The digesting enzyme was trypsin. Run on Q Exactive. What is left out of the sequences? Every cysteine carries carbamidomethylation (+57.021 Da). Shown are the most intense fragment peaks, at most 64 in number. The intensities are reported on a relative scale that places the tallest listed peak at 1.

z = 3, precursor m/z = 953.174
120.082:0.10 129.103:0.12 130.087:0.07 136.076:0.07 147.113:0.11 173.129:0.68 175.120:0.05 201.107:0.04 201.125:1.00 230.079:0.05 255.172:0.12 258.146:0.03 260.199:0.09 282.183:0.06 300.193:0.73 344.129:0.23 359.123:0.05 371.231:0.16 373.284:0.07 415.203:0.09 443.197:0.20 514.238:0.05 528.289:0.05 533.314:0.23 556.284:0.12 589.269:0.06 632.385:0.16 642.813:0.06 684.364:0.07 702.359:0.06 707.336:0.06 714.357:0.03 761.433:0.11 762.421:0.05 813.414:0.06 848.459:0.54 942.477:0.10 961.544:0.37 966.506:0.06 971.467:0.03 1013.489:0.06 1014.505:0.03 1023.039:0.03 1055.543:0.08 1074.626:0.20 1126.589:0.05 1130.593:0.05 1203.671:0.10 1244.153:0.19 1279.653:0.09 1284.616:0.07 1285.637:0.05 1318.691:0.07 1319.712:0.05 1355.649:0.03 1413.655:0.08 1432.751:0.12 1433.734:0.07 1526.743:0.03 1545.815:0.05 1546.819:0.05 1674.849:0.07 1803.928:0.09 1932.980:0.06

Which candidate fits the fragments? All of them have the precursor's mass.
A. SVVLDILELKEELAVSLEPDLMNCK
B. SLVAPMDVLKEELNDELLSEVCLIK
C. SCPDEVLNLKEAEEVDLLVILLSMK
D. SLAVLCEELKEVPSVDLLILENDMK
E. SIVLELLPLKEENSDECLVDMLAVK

B, SLVAPMDVLKEELNDELLSEVCLIK. Matched b and y ion counts: 1 for A, 24 for B, 2 for C, 4 for D and 4 for E.

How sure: 0.99
Fragment assignments: 129.103 (y1-H2O), 130.087 (y1-NH3), 147.113 (y1), 173.129 (a2), 201.125 (b2), 230.079 (internal ND), 258.146 (internal KE), 260.199 (y2), 282.183 (b3-H2O), 300.193 (b3), 344.129 (internal PMD), 359.123 (internal NDE), 371.231 (b4), 373.284 (y3), 443.197 (internal PMDV), 533.314 (y4), 556.284 (internal PMDVL), 632.385 (y5), 714.357 (b7), 761.433 (y6), 813.414 (b8), 848.459 (y7), 961.544 (y8), 966.506 (y16++), 1023.039 (y17++), 1074.626 (y9), 1203.671 (y10), 1244.153 (y21++), 1279.653 (y22++), 1318.691 (y11), 1432.751 (y12), 1545.815 (y13), 1546.819 (y13 isotope), 1674.849 (y14), 1803.928 (y15)